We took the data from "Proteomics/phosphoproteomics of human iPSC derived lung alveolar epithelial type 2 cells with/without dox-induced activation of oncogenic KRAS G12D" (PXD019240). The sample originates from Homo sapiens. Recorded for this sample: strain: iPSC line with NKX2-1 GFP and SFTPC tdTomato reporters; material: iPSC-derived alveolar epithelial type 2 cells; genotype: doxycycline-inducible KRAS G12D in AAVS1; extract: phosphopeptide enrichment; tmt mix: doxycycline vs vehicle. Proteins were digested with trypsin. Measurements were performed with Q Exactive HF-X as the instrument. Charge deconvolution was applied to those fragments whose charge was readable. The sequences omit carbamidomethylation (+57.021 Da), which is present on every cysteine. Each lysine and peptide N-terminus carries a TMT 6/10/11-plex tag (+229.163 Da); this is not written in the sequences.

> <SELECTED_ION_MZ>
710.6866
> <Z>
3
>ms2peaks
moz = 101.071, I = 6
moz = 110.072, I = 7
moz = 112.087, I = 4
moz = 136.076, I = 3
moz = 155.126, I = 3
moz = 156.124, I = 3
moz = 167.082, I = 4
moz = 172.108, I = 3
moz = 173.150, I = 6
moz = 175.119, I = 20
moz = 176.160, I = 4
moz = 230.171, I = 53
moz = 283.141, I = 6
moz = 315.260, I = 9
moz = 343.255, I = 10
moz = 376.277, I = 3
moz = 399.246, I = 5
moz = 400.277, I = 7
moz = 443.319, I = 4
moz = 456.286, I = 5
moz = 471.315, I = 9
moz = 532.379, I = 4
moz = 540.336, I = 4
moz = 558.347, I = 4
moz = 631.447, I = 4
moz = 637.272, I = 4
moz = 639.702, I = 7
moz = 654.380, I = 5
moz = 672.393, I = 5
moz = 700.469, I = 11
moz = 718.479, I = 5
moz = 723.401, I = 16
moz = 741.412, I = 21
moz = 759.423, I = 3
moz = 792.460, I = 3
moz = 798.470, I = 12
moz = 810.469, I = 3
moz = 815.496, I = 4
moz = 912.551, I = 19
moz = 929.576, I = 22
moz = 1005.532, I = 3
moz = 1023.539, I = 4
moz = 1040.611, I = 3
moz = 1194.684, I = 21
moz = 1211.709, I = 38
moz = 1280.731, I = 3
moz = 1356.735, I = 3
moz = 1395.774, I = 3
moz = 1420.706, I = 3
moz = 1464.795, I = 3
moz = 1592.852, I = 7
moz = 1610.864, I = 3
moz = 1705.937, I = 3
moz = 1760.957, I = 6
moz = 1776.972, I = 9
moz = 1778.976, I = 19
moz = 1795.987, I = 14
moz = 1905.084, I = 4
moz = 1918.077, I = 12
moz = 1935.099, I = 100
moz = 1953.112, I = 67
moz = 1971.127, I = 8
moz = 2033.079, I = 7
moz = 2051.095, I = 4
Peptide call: LGAS(ph)NS(ph)PGQPNSVKR
Match confidence: near certain
Other candidates: none in contention
PTMs: phosphorylation on S4 and phosphorylation on S6
Monoisotopic mass: 2129.0437 Da
Precursor error: -2.7 ppm
Matched intensity: 41%
Bonds covered: 9 of 14
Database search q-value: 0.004
From protein: RNA-binding protein 25 (RBM25, P49756)
Protein positions: 672-686
Precursor neutral mass: 2129.038 Da
Fragment ions: 175.119 y1; 532.379 y2; 631.447 y3; 718.479 y4; 929.576 y6; 1211.709 y9; 343.255 b1; 400.277 b2; 471.315 b3; 700.469 y4-H2O; 815.496 y5-NH3; 912.551 y6-NH3; 456.286 y6-H2O(2+); 1040.611 y7-NH3; 1194.684 y9-NH3; 1280.731 y10-H3PO4; 540.336 b4-H3PO4; 654.380 b5-H3PO4; 315.260 a1; 443.319 a3; 283.141 internal PGQ; 101.071 imm. Q; 112.087 imm. R-NH3; 230.171 tag ion